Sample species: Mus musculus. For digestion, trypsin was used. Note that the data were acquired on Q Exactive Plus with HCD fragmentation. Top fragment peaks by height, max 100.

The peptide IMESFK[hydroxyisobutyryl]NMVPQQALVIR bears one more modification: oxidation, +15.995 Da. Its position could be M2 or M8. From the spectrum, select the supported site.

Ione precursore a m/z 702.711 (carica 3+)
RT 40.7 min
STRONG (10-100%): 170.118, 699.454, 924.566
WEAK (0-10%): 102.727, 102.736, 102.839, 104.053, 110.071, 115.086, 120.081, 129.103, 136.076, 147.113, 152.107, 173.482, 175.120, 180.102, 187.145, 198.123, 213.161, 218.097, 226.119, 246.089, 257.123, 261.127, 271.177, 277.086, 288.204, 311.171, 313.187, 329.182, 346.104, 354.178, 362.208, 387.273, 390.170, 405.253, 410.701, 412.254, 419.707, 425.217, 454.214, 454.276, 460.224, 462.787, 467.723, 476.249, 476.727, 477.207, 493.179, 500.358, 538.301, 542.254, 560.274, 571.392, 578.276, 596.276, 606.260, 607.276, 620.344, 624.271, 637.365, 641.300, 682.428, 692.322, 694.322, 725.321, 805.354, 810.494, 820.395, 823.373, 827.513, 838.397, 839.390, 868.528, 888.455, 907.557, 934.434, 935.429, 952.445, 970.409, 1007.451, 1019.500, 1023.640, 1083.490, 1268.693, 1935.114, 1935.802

Looking at b_2 at 261.127, b_6^2 at 419.707 and b_7 at 952.445, the match is with M2, not with M8. The peptide is IM[Oxidation]ESFK[hydroxyisobutyryl]NMVPQQALVIR, with the modification on M2.

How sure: high
What each peak is: y_1 +R (175.120), y_2 +I (288.204), y_3 +V (387.273), y_4 +L (500.358), y_5 +A (571.392), y_6 +Q (699.454), y_7 +Q (827.513), y_8 +P (924.566), y_8^2 (462.787), y_9 +V (1023.640), b_2 +IM[Oxidation] (261.127), b_3 +E (390.170), b_4 +S (477.207), b_5 +F (624.271), b_6 +K[hydroxyisobutyryl] (838.397), b_6^2 (419.707), b_7 +N (952.445), b_7^2 (476.727), b_8 +M (1083.490), b_8^2 (542.254), y_2-NH3 (271.177), y_6-NH3 (682.428), y_7-NH3 (810.494), y_8-NH3^2 (454.276), b_5-CH4SO (560.274), b_5-H2O (606.260), b_6-H2O (820.395), b_6-H2O^2 (410.701), b_7-CH4SO (888.455), b_7-H2O (934.434), b_7-NH3 (935.429), b_7-H2O^2 (467.723), a_5 (596.276), internal PQ-CO (198.123), internal LV (213.161), internal NM-CO (218.097), internal PQ (226.119), internal NM (246.089), internal QQ (257.123), internal M[Oxidation]E (277.086), internal QAL (313.187), internal K[hydroxyisobutyryl]N (329.182), internal PQQ (354.178), internal FK[hydroxyisobutyryl] (362.208), internal QALV (412.254), internal PQQA (425.217), internal K[hydroxyisobutyryl]NM (460.224), internal FK[hydroxyisobutyryl]N (476.249), internal PQQAL (538.301), internal PQQALV (637.365), immonium M (104.053), immonium F (120.081)